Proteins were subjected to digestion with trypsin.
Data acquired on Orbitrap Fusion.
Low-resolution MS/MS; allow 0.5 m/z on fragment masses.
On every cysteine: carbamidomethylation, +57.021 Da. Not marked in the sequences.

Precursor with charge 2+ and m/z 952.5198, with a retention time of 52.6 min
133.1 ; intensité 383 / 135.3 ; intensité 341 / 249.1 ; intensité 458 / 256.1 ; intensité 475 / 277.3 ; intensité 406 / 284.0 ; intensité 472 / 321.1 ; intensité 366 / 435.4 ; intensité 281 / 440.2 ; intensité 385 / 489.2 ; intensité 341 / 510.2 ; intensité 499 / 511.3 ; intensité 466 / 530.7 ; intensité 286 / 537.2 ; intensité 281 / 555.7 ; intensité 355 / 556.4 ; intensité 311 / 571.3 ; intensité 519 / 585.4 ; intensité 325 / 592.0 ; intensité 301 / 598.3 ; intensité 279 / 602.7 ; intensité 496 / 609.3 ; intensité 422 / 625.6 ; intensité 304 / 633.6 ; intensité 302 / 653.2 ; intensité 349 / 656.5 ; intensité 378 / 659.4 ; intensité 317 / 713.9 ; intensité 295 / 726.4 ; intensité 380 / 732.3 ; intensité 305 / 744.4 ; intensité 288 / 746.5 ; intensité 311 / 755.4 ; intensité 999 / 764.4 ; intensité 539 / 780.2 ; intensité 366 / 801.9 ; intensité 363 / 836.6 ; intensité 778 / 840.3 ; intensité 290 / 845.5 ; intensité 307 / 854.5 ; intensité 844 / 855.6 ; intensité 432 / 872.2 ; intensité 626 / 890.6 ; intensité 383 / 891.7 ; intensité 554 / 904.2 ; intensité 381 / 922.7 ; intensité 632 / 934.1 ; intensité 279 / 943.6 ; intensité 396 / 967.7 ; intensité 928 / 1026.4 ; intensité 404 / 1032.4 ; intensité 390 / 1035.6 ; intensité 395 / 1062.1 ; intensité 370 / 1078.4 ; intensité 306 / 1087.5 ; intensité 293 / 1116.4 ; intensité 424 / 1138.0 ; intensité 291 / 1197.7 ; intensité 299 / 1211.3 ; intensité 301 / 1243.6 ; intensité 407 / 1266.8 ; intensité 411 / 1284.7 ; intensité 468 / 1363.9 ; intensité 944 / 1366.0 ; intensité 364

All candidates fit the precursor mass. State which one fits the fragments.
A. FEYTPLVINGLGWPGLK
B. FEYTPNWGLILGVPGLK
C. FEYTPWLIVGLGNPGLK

C
Looking at matched b and y ions, we get 5 for A, 5 for B and 9 for C.

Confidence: 99%
Peak identities: 440.2 is b3+ | 585.4 is y6+ | 755.4 is y8+ | 854.5 is y9+ | 855.6 is y9+ 13C | 943.6 is precursor-H2O++ | 967.7 is y10+ | 1266.8 is y12+ | 1363.9 is y13+